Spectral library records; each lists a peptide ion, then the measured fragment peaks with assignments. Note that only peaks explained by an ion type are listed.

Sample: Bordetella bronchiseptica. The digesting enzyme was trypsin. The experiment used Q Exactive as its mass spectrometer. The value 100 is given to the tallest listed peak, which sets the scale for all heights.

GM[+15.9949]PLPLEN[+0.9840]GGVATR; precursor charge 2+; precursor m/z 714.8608
• (1224.652,19) <y12+>
• (1014.520,100) <y10+>
• (917.470,7) <y9+>
• (804.383,20) <y8+>
• (675.343,19) <y7+>
• (560.314,51) <y6+>
• (507.766,4) <y10++>
• (455.213,5) <PLEN[+0.9840] internal>
• (415.199,10) <b4+>
• (387.206,17) <a4+>
• (358.161,29) <LEN[+0.9840] internal>
• (351.202,16) <b4-CH4SO+>
• (340.186,6) <PLE internal>
• (302.116,11) <b3+>
• (238.118,5) <b3-CH4SO+>
• (205.064,59) <b2+>
• (175.119,29) <y1+>
• (158.092,5) <y1-NH3+>
• (141.066,6) <b2-CH4SO+>
• (112.087,5) <immonium R-NH3>
• (102.055,9) <immonium E>
Certainty: secure

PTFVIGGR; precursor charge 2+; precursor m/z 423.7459
• (749.430,50) <y7+>
• (648.385,36) <y6+>
• (501.316,31) <y5+>
• (402.246,43) <y4+>
• (385.219,15) <y4-NH3+>
• (346.177,13) <b3+>
• (289.162,20) <y3+>
• (272.135,22) <y3-NH3+>
• (247.145,20) <FV internal>
• (199.107,34) <b2+>
• (181.097,44) <b2-H2O+>
• (175.119,100) <y1+>
• (171.113,79) <a2+>
• (158.093,24) <y1-NH3+>
• (120.081,93) <immonium F>
• (112.087,18) <immonium R-NH3>
Certainty: secure